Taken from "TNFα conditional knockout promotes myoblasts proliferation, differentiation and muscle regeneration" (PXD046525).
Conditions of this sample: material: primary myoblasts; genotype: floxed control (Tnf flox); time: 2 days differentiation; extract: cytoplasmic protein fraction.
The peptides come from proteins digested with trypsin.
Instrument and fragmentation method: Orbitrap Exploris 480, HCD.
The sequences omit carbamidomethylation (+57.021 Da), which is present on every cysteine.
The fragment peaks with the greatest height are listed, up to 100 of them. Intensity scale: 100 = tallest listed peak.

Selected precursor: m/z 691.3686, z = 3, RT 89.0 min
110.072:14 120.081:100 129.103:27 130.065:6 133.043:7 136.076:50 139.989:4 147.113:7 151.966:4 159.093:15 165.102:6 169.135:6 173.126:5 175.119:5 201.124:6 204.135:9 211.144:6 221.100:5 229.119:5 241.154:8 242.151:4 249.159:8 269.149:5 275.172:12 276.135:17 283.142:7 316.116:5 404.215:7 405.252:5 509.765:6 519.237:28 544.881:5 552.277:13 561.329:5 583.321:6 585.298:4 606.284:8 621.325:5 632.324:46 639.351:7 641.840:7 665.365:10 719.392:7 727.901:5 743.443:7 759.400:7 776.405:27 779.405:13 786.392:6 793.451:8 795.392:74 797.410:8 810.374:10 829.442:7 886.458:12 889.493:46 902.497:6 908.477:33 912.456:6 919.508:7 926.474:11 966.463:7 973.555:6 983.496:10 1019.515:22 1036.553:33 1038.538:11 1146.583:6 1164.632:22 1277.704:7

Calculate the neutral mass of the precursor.
The value is 2071.084 Da, the product of (m/z − 1.00728) and 3.

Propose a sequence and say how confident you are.
KYLWQGLFQLYLDEAGK
Posterior probability: 99%

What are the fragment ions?
120.081 [Imm-F], 795.392 [y(7)], 136.076 [Imm-Y], 632.324 [y(6)], 889.493 [b(7)], 908.477 [y(8)], 1036.553 [b(8)], 519.237 [y(5)], 129.103 [y(1)-H2O], 776.405 [b(6)], 1164.632 [b(9)], 1019.515 [b(8)-NH3], 276.135 [internal-FQ], 159.093 [Imm-W], 275.172 [y(3)], 926.474 [b(15)-NH3(2+)], 204.135 [y(2)], 639.351 [b(10)(2+)], 719.392 [b(5)], 404.215 [y(4)], 1277.704 [b(10)], 147.113 [y(1)], 509.765 [y(9)-H2O(2+)], 201.124 [internal-LD-CO], 229.119 [internal-LD], 316.116 [internal-DEA], 405.252 [b(3)], 242.151 [internal-QL]